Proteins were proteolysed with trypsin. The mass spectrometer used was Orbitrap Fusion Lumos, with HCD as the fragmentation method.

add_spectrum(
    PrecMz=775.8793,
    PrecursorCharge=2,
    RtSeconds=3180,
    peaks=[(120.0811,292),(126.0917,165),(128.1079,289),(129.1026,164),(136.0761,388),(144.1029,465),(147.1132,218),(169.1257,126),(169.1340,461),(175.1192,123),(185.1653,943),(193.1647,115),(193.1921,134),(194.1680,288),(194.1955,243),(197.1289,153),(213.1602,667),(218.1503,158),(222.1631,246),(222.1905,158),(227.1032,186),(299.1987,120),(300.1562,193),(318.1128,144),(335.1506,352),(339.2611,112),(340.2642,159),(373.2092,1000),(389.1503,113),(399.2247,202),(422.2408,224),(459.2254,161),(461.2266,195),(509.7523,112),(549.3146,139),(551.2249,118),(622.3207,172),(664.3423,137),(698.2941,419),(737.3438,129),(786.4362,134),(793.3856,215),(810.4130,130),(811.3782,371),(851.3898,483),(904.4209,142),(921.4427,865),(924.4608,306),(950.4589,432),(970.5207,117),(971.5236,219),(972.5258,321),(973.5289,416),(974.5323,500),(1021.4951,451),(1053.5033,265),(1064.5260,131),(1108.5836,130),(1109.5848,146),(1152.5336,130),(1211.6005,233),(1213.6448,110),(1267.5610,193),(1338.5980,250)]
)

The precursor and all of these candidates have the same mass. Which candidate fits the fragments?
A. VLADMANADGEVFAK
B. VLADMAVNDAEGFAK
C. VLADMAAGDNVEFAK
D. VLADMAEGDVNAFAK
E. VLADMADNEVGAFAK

B.

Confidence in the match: 0.99
Explained peaks: 120.08 is imm(F) | 129.10 is y1-H2O+ | 147.11 is y1+ | 185.17 is a2+ | 213.16 is b2+ | 218.15 is y2+ | 300.16 is internal LAD | 318.11 is internal ADM | 389.15 is internal ADMA | 399.22 is b4+ | 422.24 is y4+ | 622.32 is y6+ | 737.34 is y7+ | 851.39 is y8+ | 950.46 is y9+ | 1021.50 is y10+ | 1152.53 is y11+ | 1267.56 is y12+ | 1338.60 is y13+